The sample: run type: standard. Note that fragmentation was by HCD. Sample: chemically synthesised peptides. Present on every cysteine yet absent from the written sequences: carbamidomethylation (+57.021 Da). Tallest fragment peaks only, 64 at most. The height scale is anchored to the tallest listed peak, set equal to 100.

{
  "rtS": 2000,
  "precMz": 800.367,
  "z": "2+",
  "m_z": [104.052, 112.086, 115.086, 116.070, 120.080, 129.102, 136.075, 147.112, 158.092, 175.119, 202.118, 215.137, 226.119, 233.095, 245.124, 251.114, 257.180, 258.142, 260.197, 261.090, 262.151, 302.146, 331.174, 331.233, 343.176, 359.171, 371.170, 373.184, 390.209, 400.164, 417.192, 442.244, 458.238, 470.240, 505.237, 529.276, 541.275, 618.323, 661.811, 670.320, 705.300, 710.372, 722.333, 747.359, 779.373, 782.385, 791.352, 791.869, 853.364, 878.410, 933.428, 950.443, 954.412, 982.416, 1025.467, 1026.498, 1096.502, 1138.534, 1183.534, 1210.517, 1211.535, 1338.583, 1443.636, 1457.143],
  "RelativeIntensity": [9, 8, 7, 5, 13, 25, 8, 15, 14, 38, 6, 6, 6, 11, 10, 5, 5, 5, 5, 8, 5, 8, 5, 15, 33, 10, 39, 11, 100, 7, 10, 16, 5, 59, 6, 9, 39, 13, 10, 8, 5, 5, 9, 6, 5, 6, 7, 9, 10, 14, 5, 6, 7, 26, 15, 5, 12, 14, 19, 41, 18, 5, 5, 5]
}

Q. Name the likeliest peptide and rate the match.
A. MERSAFMELDAGSR - 99%

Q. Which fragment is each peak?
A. 104.05 is M immonium | 112.09 is R-NH3 immonium | 120.08 is F immonium | 158.09 is y1-NH3 | 175.12 is y1 | 233.10 is a2 | 245.12 is y2-NH3 | 261.09 is b2 | 262.15 is y2 | 302.15 is y3-NH3 | 373.18 is y4-NH3 | 390.21 is y4 | 400.16 is b3-NH3 | 417.19 is b3 | 505.24 is y5 | 618.32 is y6 | 661.81 is y12-NH3(2+) | 670.32 is y12(2+) | 705.30 is b6-NH3 | 722.33 is b6 | 747.36 is y7 | 791.35 is precursor-H2O(2+) | 791.87 is precursor-NH3(2+) | 853.36 is b7 | 878.41 is y8 | 954.41 is a8 | 982.42 is b8 | 1025.47 is y9 | 1096.50 is y10 | 1183.53 is y11 | 1210.52 is b10 | 1338.58 is b12

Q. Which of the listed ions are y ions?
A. y1, y2, y4, y5, y6, y7, y8, y9, y10, y11 and y12.

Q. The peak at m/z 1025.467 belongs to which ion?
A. m/z 1025.467 is due to y9, that is, the last 9 residues (FMELDAGSR), charge 1+.

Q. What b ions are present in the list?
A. b2, b3, b6, b7, b8, b10 and b12.